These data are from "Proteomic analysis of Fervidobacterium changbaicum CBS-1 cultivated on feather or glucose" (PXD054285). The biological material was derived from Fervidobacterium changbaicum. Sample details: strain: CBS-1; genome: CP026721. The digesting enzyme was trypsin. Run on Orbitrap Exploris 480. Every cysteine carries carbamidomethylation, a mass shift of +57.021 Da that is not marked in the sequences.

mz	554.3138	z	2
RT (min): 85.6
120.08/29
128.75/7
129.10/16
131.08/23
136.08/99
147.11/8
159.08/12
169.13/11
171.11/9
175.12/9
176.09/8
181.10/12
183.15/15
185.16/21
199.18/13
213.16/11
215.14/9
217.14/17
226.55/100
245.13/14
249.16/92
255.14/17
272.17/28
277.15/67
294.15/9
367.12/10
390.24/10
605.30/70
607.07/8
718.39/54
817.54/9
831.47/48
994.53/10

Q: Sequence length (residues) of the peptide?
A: It contains 9 residues.

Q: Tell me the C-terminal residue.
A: Arginine, R.

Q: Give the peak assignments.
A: 120.08 is immonium F, 136.08 is immonium Y, 171.11 is int LG, 175.12 is y1, 249.16 is a2, 255.14 is y2-17, 272.17 is y2, 277.15 is b2, 294.15 is y5-18^2, 390.24 is b3, 605.30 is y5, 718.39 is y6, 831.47 is y7, 994.53 is y8

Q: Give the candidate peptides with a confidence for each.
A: LYLLGFEPR
Match probability: 99%
Lower-ranked matches: n/a

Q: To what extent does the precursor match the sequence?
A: By calculation the m/z is 554.3135, which means an error of +0.6 ppm.

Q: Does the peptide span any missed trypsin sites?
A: It has none.

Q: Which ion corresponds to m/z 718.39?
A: m/z: 718.39 | Ion: y6 | Description: the last 6 residues (LGFEPR), charge 1+

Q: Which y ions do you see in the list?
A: y1, y2, y5, y6, y7 and y8.